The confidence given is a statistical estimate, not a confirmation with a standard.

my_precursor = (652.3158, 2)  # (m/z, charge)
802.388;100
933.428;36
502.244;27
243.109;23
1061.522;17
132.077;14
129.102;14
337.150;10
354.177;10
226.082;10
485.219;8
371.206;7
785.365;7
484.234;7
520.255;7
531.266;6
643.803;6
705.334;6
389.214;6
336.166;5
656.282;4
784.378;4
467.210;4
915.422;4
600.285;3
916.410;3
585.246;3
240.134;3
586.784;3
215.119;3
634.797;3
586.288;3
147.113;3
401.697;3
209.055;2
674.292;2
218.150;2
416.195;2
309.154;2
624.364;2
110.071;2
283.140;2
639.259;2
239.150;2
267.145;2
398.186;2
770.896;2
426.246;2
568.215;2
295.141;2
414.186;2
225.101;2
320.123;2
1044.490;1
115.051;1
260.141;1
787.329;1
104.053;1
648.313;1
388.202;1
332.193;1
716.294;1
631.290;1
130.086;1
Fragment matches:
147.113 → y1
218.150 → y2
332.193 → y3
389.214 → y4
520.255 → y5
648.313 → y6
705.334 → y7
802.388 → y8
401.697 → y8^2
933.428 → y9
1061.522 → y10
531.266 → y10^2
243.109 → b2
371.206 → b3
502.244 → b4
784.378 → b7
915.422 → b8
129.102 → y1-18
130.086 → y1-17
631.290 → y6-17
785.365 → y8-17
916.410 → y9-17
1044.490 → y10-17
586.784 → y11-17^2
225.101 → b2-18
226.082 → b2-17
354.177 → b3-17
484.234 → b4-18
485.219 → b4-17
643.803 → p-17^2
260.141 → internal KM
283.140 → internal PGQ
388.202 → internal QKM
585.246 → internal PGQMGN
104.053 → imm M
Suggested sequence: NQKMPGQMGNAK (0.99)
Mods: none
Molecular formula: C52H90N18O17S2
Mass error: -0.2 ppm
Backbone bonds with an ion: 10 of 11
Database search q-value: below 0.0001
Protein: Large ribosomal subunit protein uL3 (rplC, B2UMU0)
Position in protein: 160-171
Neutral mass: 1302.617 Da

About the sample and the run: The sample comes from Akkermansia muciniphila ATCC BAA-835. Recorded for this sample: strain: MucT (ATCC BAA-835); material: cells; medium: basal medium; treatment: vehicle control; time: 21 h. The digest was prepared with trypsin. Acquisition: HCD on Orbitrap Exploris 480.